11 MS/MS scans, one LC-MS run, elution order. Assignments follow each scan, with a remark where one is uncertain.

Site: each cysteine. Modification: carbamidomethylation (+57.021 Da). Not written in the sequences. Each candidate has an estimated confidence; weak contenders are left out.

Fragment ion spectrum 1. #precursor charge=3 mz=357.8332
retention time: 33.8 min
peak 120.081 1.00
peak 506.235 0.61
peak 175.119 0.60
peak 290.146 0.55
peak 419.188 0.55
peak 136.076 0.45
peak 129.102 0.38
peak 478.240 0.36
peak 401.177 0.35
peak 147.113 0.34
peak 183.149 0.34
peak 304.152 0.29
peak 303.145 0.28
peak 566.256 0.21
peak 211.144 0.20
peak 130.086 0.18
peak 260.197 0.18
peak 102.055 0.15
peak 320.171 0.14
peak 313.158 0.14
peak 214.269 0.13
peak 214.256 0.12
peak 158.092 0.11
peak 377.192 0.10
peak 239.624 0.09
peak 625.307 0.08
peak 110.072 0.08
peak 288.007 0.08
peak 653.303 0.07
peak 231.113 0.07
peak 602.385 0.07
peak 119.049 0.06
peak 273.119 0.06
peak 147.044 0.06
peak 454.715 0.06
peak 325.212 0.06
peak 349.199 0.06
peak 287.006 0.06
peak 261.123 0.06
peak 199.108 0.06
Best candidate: not identified

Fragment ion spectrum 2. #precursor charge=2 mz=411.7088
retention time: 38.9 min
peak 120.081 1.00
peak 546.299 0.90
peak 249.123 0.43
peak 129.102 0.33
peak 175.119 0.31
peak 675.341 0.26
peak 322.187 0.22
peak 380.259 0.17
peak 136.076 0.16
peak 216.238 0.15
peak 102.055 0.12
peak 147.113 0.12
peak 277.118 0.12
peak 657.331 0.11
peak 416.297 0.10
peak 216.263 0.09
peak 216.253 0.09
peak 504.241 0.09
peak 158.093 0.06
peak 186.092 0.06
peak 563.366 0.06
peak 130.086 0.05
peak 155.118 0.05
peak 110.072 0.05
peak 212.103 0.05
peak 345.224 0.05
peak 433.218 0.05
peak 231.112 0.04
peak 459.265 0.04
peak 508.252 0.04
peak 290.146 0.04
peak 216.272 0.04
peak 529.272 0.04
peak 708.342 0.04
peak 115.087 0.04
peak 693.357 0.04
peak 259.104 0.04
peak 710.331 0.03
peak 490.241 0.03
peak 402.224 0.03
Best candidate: FESNGLR, 90%
Ions assigned: 120.081 [imm. F], 546.299 [y5], 249.123 [a2], 175.119 [y1], 675.341 [y6], 102.055 [imm. E], 277.118 [b2], 657.331 [y6-H2O], 158.093 [y1-NH3], 345.224 [y3], 459.265 [y4], 529.272 [y5-NH3], 259.104 [b2-H2O]

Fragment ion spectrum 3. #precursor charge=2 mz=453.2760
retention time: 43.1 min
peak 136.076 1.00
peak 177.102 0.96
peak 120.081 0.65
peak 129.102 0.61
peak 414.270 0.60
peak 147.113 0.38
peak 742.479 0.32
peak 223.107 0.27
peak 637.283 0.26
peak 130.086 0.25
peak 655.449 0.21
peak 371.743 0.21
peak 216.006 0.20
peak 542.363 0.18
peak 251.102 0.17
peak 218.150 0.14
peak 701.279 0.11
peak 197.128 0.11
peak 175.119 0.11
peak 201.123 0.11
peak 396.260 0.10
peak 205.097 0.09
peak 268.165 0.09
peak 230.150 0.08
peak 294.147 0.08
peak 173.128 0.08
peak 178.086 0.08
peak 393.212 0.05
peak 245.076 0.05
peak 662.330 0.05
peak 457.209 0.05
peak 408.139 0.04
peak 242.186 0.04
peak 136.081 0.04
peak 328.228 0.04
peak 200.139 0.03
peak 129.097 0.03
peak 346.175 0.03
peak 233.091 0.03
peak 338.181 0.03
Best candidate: YSLKPVAK, 95%
Ions assigned: 136.076 [imm. Y], 129.102 [y1-H2O], 414.270 [y4], 147.113 [y1], 742.479 [y7], 223.107 [a2], 130.086 [y1-NH3], 655.449 [y6], 371.743 [y7^2+], 542.363 [y5], 251.102 [b2], 218.150 [y2], 197.128 [internal PV], 201.123 [y2-NH3], 396.260 [y4-H2O], 268.165 [internal PVA], 242.186 [internal LK], 328.228 [y6^2+], 200.139 [y2-H2O], 346.175 [b3-H2O], 233.091 [b2-H2O]

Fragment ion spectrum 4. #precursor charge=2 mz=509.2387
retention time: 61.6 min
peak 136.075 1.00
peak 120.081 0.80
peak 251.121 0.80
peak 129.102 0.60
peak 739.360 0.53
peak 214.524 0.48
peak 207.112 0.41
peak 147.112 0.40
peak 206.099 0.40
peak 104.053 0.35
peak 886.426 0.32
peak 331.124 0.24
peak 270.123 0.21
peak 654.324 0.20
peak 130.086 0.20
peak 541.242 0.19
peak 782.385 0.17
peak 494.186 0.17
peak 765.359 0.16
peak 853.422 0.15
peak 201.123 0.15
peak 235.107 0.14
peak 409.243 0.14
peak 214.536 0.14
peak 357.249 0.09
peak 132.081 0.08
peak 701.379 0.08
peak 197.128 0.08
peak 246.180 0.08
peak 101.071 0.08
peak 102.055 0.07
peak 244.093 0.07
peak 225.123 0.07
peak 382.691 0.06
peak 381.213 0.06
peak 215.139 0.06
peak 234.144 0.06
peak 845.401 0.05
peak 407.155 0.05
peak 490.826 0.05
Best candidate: MFSNEYVK, 90%
Ions assigned: 136.075 [imm. Y], 120.081 [imm. F], 251.121 [a2], 129.102 [y1-H2O], 739.360 [y6], 207.112 [internal FS-CO], 147.112 [y1], 104.053 [imm. M], 886.426 [y7], 331.124 [internal SNE], 130.086 [y1-NH3], 494.186 [internal SNEY], 235.107 [internal FS], 409.243 [y3], 246.180 [y2], 102.055 [imm. E], 244.093 [internal NE], 407.155 [internal NEY]

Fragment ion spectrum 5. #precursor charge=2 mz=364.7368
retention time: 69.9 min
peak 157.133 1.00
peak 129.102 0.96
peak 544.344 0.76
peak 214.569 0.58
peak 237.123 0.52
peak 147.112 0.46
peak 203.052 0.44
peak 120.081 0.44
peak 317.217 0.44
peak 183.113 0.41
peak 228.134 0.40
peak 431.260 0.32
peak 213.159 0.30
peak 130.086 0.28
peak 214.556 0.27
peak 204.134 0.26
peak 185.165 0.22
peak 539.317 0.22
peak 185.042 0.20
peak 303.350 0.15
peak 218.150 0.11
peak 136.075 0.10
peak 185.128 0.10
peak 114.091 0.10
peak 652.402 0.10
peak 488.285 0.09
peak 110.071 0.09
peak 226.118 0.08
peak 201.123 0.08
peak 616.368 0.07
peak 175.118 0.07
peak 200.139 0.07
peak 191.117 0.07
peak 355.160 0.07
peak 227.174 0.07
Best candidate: AIINLGK, 90%
Ions assigned: 157.133 [a2], 129.102 [y1-H2O], 544.344 [y5], 147.112 [y1], 317.217 [y3], 431.260 [y4], 130.086 [y1-NH3], 204.134 [y2], 185.128 [b2]

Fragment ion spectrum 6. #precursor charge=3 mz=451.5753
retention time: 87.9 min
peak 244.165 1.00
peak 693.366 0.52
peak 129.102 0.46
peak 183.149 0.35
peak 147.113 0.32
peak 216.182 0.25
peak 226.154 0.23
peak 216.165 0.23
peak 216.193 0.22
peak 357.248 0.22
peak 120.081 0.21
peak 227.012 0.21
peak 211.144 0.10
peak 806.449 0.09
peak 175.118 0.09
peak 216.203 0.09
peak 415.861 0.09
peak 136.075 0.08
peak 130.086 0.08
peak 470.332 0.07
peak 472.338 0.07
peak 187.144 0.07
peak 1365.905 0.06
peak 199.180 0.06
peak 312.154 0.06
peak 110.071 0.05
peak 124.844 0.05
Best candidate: unidentified

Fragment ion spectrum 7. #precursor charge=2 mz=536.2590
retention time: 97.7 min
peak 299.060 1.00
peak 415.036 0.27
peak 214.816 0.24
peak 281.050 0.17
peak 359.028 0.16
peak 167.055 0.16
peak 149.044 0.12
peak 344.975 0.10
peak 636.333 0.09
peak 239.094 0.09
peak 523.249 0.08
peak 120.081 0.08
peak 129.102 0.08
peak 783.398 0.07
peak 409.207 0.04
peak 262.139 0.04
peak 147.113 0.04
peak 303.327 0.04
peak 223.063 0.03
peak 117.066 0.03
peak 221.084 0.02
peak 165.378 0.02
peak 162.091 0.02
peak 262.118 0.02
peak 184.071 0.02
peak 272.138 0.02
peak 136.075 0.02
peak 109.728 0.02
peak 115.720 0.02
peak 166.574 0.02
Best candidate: GSGSFLNFDK, 98%
Ions assigned: 636.333 [y5], 523.249 [y4], 120.081 [imm. F], 129.102 [y1-H2O], 783.398 [y6], 409.207 [y3], 262.139 [y2], 147.113 [y1], 117.066 [a2], 184.071 [b3-H2O]

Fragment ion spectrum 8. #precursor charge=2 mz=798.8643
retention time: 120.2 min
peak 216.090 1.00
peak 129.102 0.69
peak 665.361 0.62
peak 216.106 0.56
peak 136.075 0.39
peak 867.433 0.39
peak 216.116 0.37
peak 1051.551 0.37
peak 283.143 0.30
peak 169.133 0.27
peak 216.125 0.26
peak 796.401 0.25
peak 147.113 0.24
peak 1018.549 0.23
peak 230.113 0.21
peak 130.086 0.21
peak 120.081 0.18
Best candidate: DDEDAALAMGVNTFK, 90%
Ions assigned: 129.102 [y1-H2O], 665.361 [y6], 867.433 [y8], 1051.551 [y10], 796.401 [y7], 147.113 [y1], 130.086 [y1-NH3], 120.081 [imm. F]

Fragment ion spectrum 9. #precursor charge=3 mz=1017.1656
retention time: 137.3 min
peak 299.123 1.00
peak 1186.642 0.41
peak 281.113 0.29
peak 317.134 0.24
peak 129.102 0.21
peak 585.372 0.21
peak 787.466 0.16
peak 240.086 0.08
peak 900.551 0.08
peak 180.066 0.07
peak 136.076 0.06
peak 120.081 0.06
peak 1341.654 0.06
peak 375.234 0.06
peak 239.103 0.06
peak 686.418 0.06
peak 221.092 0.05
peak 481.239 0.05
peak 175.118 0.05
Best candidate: EVKPGEIIM[Oxidation]CDVDM[Oxidation]TIGNDITTPISIR, 90%
Ions assigned: 1186.642 [y11], 585.372 [y5], 787.466 [y7], 900.551 [y8], 375.234 [y3], 686.418 [y6], 175.118 [y1]

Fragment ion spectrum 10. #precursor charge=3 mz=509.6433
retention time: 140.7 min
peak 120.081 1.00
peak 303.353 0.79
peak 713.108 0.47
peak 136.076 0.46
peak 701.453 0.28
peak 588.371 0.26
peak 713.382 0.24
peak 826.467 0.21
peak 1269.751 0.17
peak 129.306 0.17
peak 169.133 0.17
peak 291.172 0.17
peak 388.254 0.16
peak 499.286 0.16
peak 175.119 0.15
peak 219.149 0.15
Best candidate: LKGEADVLISILAGK, 90%
Ions assigned: 701.453 [y7], 588.371 [y6], 713.382 [b7], 826.467 [b8], 388.254 [y4], 499.286 [b5]

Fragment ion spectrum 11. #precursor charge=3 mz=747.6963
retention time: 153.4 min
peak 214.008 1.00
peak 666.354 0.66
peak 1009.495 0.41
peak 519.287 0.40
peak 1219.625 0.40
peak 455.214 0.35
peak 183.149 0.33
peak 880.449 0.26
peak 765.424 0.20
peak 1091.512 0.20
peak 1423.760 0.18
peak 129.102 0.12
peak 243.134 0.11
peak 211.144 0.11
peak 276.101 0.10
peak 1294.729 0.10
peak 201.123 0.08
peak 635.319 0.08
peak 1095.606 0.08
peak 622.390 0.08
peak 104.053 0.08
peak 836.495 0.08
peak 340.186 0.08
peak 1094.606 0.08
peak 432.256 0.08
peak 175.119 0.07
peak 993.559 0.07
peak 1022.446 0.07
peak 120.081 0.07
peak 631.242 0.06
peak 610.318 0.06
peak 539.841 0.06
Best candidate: unknown

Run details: Sample species: Nautilia sp. PV-1. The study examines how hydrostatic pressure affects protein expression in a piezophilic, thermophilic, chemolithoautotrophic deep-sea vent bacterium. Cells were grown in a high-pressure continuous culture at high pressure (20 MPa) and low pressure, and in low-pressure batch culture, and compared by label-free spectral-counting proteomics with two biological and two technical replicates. Sample conditions: strain: PV-1; material: cells; genome: NZ_CP026530. Digestion: trypsin. What were the spectra measured on? Q Exactive HF.